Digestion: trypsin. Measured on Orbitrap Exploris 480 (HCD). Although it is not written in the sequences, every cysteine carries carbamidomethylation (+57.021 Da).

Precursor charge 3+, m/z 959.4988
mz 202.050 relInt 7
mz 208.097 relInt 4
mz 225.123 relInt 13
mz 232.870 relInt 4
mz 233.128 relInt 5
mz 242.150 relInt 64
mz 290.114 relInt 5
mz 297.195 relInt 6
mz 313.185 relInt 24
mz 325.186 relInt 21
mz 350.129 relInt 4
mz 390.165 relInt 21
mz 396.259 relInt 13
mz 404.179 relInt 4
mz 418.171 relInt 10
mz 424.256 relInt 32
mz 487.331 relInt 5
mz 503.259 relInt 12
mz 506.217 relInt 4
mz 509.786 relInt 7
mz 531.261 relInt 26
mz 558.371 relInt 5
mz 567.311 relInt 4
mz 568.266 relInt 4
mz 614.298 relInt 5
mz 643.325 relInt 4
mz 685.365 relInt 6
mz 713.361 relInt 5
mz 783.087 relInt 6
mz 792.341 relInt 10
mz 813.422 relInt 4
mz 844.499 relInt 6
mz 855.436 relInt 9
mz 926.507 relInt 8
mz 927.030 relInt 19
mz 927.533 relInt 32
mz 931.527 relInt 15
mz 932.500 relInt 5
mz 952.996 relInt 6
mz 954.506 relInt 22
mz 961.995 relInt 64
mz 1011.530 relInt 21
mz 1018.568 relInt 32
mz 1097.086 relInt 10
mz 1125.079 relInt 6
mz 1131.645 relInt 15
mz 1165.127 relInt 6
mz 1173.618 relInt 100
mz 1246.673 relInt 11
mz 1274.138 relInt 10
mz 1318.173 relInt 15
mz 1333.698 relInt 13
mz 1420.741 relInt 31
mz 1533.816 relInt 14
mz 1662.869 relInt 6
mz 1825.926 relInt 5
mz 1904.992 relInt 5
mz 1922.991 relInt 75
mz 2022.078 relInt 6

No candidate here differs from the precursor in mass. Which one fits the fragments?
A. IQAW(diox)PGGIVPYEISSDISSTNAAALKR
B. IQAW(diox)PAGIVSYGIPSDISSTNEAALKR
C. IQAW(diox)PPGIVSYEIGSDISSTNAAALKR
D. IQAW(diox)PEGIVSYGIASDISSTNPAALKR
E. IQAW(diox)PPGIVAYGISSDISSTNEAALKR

Choose A, IQAW(diox)PGGIVPYEISSDISSTNAAALKR.

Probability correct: 90%
Annotated peaks: [(225.123, "b2-NH3"), (242.150, "b2"), (290.114, "internal AW(diox)"), (313.185, "b3"), (325.186, "internal PGGI"), (390.165, "internal PYE"), (418.171, "internal QAW(diox)"), (424.256, "internal PGGIV"), (487.331, "y4"), (503.259, "a4"), (509.786, "y10 2+"), (531.261, "b4"), (558.371, "y5"), (844.499, "y8"), (855.436, "b8"), (926.507, "a9"), (931.527, "y9"), (952.996, "y18-H2O 2+"), (954.506, "b9"), (961.995, "y18 2+"), (1011.530, "y19 2+"), (1018.568, "y10"), (1125.079, "y22 2+"), (1131.645, "y11"), (1173.618, "y23 2+"), (1246.673, "y12"), (1274.138, "y24-NH3 2+"), (1318.173, "y25 2+"), (1333.698, "y13"), (1420.741, "y14"), (1533.816, "y15"), (1662.869, "y16"), (1825.926, "y17"), (1904.992, "y18-H2O"), (1922.991, "y18")]